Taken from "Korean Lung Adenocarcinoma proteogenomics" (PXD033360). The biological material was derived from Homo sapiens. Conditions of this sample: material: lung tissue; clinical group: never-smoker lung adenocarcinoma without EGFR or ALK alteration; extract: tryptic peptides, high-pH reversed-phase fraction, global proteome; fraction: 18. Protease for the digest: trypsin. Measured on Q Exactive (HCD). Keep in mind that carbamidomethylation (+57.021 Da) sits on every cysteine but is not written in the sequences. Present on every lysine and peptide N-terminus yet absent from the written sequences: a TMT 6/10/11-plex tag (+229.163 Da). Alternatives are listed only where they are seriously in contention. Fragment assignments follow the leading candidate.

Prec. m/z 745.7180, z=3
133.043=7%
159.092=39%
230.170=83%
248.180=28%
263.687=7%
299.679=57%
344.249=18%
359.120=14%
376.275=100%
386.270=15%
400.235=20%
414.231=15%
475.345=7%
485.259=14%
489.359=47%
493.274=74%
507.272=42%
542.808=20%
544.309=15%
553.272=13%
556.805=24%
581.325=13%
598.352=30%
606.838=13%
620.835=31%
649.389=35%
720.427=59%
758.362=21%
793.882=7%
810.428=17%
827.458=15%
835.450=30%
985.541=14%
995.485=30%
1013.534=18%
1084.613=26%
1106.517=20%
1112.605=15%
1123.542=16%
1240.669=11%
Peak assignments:
  376.275 y1
  489.359 y2
  649.389 y3
  720.427 y4
  835.450 y5
  995.485 y6
  1123.542 y7
  386.270 b1
  598.352 b3
  299.679 b3 2+
  827.458 b5
  414.231 b5 2+
  1013.534 b6
  507.272 b6 2+
  1112.605 b7
  556.805 b7 2+
  1240.669 b8
  620.835 b8 2+
  758.362 b10 2+
  793.882 b11 2+
  1106.517 y7-NH3
  553.272 y7-H2O 2+
  581.325 b3-NH3
  810.428 b5-NH3
  985.541 a6
  1084.613 a7
  133.043 immonium C(cam)
  159.092 immonium W
  230.170 whole tag
Proposed sequence: RPDQTWVQCDACLK (99%)
Modified residues: only the fixed ones
Elemental formula: C90[13C]8H157N25[15N]2O28S2
Monoisotopic mass: 2234.1342 Da
Error: -0.9 ppm
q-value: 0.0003
From protein: MORC family CW-type zinc finger protein 3 (MORC3, Q14149)
Residues: 405-418
Stretches of unproven order: P2-D3, Q4-T5